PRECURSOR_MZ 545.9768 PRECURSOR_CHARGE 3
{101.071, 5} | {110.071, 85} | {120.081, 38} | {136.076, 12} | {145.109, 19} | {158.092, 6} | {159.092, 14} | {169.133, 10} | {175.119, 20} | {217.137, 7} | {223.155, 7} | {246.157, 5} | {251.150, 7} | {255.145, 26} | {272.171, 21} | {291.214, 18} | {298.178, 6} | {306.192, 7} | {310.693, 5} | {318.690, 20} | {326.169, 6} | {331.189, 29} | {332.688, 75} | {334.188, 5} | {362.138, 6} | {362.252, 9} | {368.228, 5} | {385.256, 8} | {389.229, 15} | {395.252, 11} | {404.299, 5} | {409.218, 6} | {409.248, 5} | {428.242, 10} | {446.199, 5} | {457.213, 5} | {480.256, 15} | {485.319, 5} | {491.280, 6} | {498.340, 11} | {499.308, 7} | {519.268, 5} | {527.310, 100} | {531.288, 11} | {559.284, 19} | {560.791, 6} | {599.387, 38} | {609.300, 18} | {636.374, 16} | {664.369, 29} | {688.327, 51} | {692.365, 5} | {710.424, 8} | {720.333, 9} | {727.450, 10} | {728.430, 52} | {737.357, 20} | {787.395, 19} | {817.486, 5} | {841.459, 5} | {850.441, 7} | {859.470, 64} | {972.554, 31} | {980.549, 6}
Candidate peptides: {"(+144.10)-WPVHLMETLLPR": "high, 99%"}
Mass error: -0.2 ppm
Intensity explained: 65%
Bond coverage: 11 of 11
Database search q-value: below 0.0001
Protein match: Glycogen phosphorylase, muscle form (Pygm, Q9WUB3)
Residues: 388-399
Protein's organism: Mus musculus
Neutral mass: 1634.909 Da
Residues the ladder does not order: none
Fragment assignments:
110.071 → imm H
145.109 → whole tag
158.092 → y1-NH3
159.092 → imm W
175.119 → y1
223.155 → int. HL-CO
251.150 → int. HL
255.145 → y2-NH3
272.171 → y2
331.189 → b1
332.688 → b4²⁺
334.188 → int. PVH
362.138 → int. MET
368.228 → y3-NH3
385.256 → y3
389.229 → b5²⁺
428.242 → b2
498.340 → y4
519.268 → b7²⁺
527.310 → b3
560.791 → b8-H2O²⁺
599.387 → y5
636.374 → a4
664.369 → b4
710.424 → y6-H2O
728.430 → y6
841.459 → y7-H2O
859.470 → y7
972.554 → y8

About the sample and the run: In terms of species, the sample is from Mus musculus. Recorded for this sample: material: sperm; itraq mix: Cmtm4 knockout and wild type. Protease used: trypsin. For these measurements the instrument was Q Exactive.